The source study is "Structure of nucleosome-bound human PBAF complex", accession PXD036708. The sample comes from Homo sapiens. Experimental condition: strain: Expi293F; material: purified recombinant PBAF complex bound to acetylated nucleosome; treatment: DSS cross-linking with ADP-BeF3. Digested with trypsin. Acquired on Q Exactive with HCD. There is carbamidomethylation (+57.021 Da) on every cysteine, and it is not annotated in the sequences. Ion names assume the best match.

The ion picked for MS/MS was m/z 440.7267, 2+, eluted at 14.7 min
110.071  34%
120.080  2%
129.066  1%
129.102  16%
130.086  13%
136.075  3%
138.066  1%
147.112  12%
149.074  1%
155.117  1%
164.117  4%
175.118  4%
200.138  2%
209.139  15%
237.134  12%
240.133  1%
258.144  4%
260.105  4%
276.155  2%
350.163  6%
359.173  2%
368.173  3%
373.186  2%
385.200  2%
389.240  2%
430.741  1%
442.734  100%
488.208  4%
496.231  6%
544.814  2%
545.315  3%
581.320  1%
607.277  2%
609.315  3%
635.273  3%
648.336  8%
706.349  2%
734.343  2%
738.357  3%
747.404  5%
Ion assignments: 147.112 = y1, 488.208 = b4, 635.273 = b5, 734.343 = b6, 129.102 = y1-H2O, 130.086 = y1-NH3, 607.277 = a5, 706.349 = a6, 120.080 = imm. F
Ranked matches: {"TDRDFVK": "90%"}
PTMs: none; Error: -7.0 ppm; Intensity explained: 20%; From protein: AT-rich interactive domain-containing protein 2 (ARID2, Q68CP9); Position in protein: 229-235; Stretches of unproven order: T1-D4